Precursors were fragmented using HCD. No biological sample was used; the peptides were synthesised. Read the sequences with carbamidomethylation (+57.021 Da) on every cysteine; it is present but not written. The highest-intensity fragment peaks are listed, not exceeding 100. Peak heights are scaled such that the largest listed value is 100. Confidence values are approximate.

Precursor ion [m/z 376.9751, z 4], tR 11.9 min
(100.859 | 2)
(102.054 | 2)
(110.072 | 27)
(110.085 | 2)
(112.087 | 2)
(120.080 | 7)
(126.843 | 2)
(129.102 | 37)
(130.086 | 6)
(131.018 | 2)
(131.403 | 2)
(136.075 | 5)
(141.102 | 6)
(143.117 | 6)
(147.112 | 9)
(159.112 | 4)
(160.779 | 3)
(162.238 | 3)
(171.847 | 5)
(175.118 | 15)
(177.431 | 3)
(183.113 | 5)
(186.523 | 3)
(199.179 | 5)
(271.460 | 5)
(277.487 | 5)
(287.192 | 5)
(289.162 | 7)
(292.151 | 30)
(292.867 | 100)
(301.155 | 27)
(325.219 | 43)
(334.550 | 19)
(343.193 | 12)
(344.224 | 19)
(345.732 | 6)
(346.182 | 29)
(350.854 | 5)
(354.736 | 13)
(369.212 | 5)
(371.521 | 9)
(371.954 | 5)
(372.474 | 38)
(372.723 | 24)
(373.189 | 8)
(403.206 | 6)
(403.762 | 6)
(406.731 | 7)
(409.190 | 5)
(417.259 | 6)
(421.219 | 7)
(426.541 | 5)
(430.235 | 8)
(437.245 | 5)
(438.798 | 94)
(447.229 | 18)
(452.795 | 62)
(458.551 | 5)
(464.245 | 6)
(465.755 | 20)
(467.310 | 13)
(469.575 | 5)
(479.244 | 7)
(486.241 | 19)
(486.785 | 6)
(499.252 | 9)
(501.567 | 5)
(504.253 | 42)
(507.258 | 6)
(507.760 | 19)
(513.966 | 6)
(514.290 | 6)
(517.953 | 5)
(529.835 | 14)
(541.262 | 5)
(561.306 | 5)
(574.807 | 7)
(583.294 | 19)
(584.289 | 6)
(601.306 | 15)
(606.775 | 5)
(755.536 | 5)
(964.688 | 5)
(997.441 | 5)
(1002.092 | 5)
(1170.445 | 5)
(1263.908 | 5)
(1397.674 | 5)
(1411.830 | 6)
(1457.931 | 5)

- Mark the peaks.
  y1 +R 175.118, y2 +N 289.162, y3 +G 346.182, y4 +T 447.229, y5 +G 504.253, y6 +P 601.306, y6^2 301.155, b6^2 354.736, b8^2 +PV 452.795, b9^3 +P 334.550, b10^2 +G 529.835, y5-18 486.241, y6-18 583.294, y6-18^2 292.151, b6-18^2 345.732, a2 143.117, precursor-18^4 372.474, precursor-17^4 372.723, imm R-17 112.087

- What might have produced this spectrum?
  GLRPRKPVPGTGNR
How sure: almost certain

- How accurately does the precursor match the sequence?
  Calc. m/z 376.9759, error -2.2 ppm.

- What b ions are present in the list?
  b6, b8, b9 and b10.

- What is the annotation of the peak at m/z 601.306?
  The ion y6 gives the peak at m/z 601.306; it corresponds to the last 6 residues (PGTGNR), charge 1+.